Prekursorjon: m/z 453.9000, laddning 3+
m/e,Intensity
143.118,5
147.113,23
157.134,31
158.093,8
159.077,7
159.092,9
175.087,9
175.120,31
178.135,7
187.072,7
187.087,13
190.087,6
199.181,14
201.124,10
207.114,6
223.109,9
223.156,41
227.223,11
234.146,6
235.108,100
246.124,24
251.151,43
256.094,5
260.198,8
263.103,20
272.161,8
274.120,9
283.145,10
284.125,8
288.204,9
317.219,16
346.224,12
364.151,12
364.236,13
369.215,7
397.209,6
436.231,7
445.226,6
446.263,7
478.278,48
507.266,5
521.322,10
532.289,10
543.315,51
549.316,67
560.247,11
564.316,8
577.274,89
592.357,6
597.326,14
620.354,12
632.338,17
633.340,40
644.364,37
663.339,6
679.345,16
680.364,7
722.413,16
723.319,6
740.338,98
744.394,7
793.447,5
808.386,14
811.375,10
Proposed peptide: HILNAAYN[-17.0265]TGFR (65%); or anything else (35%)
Peak identities: {"158.09": "y1-NH3", "159.08": "int(TG)", "175.12": "y1", "207.11": "int(AY-CO)", "223.16": "a2", "235.11": "int(AY)", "251.15": "b2", "256.09": "int(N[-17.0265]TG)", "346.22": "b3-H2O", "364.24": "b3", "478.28": "b4", "521.32": "a5", "532.29": "b5-NH3", "549.32": "b5", "560.25": "y5-NH3", "577.27": "y5", "592.36": "a6", "620.35": "b6", "740.34": "y6", "811.38": "y7"}

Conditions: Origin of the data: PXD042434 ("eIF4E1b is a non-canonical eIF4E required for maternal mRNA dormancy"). Sample from Danio rerio. The study asks how the germline-specific cap-binding protein eIF4E1b stores and represses maternal mRNAs in zebrafish. Interaction partners were identified by anti-GFP immunoprecipitation with mass spectrometry from oocytes and embryos expressing GFP-tagged eIF4E1b or eIF4E1c, with wild-type lysates as bead controls. TMT proteomics of embryo stages and proteomics of mutant gonads were also performed. Enzyme: trypsin. The method of fragmentation was HCD.